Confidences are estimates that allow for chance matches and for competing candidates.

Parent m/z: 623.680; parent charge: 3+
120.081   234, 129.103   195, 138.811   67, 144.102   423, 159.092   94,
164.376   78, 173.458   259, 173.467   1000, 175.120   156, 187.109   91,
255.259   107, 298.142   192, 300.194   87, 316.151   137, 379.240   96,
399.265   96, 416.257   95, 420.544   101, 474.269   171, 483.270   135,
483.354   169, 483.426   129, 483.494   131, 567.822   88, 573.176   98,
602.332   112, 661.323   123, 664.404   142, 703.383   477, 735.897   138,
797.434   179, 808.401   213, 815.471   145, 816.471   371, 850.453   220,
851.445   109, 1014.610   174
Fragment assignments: y1 +R (175.120), y4 +ALD (474.269), y5 +Q (602.332), y6 +T (703.383), y7 +F (850.453), y13++ (735.897), b2 +LK[+58.0055] (300.194), b3 +V (399.265), b6 +PPA (664.404), internal PPAI (379.240), imm(F) (120.081)
Putative IDs: {"LK[+58.0055]VPPAINQFTQALDR": "more likely than not"}
Observed mass: 1868.018 Da

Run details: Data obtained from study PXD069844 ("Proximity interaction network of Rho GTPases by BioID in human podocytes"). Sampled organism(s): Homo sapiens. BioID proximity labelling in immortalized human podocytes with BirA-tagged RhoA, Rac1 and Cdc42 baits. Baits cover wild-type, nucleotide-free and constitutively active forms to map interactors of each nucleotide state. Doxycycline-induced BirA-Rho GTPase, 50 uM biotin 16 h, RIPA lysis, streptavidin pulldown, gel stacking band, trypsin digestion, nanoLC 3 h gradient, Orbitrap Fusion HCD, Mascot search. Protein digestion was performed with trypsin. Source instrument: Orbitrap Fusion.